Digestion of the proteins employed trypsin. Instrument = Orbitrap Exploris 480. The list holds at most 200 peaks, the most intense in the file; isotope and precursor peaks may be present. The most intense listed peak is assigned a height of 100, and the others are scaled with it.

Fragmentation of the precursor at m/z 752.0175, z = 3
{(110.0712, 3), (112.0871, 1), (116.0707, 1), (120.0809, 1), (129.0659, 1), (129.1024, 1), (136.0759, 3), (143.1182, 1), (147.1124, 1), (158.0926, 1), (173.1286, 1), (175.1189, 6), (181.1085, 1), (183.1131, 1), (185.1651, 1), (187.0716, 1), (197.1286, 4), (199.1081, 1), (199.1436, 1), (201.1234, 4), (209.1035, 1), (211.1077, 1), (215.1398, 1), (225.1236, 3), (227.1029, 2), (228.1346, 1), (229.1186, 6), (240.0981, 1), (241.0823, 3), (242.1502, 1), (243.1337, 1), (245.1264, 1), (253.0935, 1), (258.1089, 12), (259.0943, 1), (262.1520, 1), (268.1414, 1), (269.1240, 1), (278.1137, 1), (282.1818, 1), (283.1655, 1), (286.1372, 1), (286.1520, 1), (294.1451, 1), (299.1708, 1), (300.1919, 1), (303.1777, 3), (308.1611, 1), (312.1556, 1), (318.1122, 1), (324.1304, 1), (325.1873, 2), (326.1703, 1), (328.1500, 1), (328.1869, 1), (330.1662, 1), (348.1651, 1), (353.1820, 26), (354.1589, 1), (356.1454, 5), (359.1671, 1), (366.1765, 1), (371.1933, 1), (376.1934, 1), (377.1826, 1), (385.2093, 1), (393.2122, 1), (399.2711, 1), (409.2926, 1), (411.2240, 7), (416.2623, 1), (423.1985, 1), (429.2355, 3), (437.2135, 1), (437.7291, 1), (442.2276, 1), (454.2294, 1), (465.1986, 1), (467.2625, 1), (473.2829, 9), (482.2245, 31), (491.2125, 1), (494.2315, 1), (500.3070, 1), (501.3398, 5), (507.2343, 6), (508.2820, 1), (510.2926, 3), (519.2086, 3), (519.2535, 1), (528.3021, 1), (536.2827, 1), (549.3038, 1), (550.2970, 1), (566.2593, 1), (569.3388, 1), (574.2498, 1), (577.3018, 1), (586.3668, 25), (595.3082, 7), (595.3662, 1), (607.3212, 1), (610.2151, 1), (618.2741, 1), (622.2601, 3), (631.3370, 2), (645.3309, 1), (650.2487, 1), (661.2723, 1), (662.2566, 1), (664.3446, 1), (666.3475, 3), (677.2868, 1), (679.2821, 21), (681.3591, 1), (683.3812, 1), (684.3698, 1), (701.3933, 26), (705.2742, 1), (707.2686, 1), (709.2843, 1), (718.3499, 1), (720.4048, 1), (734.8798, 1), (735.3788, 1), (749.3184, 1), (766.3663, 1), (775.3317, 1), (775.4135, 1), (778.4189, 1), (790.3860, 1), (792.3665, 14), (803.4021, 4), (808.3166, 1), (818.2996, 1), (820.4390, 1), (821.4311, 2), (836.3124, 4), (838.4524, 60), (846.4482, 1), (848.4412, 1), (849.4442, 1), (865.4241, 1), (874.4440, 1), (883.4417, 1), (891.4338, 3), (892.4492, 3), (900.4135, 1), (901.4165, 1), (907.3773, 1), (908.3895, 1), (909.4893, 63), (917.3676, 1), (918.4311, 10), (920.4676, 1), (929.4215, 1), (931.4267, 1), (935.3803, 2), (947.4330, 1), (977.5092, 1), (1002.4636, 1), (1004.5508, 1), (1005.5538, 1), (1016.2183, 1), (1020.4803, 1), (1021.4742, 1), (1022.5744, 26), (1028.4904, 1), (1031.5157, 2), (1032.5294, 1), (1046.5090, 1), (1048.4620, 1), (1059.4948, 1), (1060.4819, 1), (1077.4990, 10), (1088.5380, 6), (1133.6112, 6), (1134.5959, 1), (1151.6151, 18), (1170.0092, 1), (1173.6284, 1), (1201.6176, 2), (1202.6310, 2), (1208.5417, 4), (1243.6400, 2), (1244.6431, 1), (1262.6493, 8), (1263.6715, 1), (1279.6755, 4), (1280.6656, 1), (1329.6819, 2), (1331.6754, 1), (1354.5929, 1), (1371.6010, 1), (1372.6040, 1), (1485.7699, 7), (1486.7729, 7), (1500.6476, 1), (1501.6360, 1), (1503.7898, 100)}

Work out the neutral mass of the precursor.
Subtract 1.00728 from the m/z and multiply the result by 3: 2253.031 Da.

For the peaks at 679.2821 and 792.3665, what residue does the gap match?
Spacing 113.0844 -> leucine or isoleucine (L/I), residue mass 113.0841.

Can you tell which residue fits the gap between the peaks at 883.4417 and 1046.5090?
The match is tyrosine (Y): gap 163.0673, residue mass 163.0633.

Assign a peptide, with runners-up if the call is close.
1. VEVTVPEEYMGEVIGDMNSR (almost certain)

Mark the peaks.
175.1189 y(1) | 262.1520 y(2) | 376.1934 y(3) | 507.2343 y(4) | 622.2601 y(5) | 679.2821 y(6) | 792.3665 y(7) | 891.4338 y(8) | 1020.4803 y(9) | 1077.4990 y(10) | 1208.5417 y(11) | 1371.6010 y(12) | 1500.6476 y(13) | 229.1186 b(2) | 328.1869 b(3) | 429.2355 b(4) | 528.3021 b(5) | 883.4417 b(8) | 1046.5090 b(9) | 158.0926 y(1)-NH3 | 245.1264 y(2)-NH3 | 359.1671 y(3)-NH3 | 661.2723 y(6)-H2O | 662.2566 y(6)-NH3 | 437.2135 y(8)-H2O(2+) | 1002.4636 y(9)-H2O | 1059.4948 y(10)-H2O | 1060.4819 y(10)-NH3 | 211.1077 b(2)-H2O | 411.2240 b(4)-H2O | 510.2926 b(5)-H2O | 865.4241 b(8)-H2O | 1028.4904 b(9)-H2O | 201.1234 a(2) | 300.1919 a(3) | 500.3070 a(5) | 112.0871 Imm-R-NH3 | 136.0759 Imm-Y | 1372.6040 y(12) M+1

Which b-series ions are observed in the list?
b2, b3, b4, b5, b8 and b9.

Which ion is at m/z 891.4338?
It is y(8) at m/z 891.4338: the last 8 residues (VIGDMNSR), charge 1+.

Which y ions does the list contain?
y1, y2, y3, y4, y5, y6, y7, y8, y9, y10, y11, y12 and y13.

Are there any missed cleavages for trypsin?
No site was missed.